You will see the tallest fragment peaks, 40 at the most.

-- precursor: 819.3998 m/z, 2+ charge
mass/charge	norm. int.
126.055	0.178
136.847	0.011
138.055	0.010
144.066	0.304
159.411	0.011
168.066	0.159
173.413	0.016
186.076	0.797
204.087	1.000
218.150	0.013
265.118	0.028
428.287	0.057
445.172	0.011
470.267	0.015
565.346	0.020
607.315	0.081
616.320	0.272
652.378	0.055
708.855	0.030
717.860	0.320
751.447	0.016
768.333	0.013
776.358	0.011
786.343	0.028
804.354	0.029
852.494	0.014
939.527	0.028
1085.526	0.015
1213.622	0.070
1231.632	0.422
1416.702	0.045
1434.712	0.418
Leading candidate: EYS(+203.08)T(+203.08)VSHPIAK
Confidence in the match: about even
Measured neutral mass: 1636.785 Da
Ion assignments:
428.287  y4
652.378  y6
265.118  a2
565.346  y5
751.447  y7
218.150  y2

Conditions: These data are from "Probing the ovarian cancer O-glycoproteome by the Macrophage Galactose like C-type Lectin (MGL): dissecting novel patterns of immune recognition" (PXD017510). The biological source of the sample is Homo sapiens. The sample: strain: SKOV-3; material: total cell lysate; genotype: COSMC knockout (SimpleCell); medium: McCoy's 5a with 10% fetal calf serum; health: ovarian cancer; extract: VVA lectin weak affinity chromatography Tn-glycopeptide enrichment. Digestion protease: trypsin. Fragmentation by HCD; spectra measured on Orbitrap Fusion.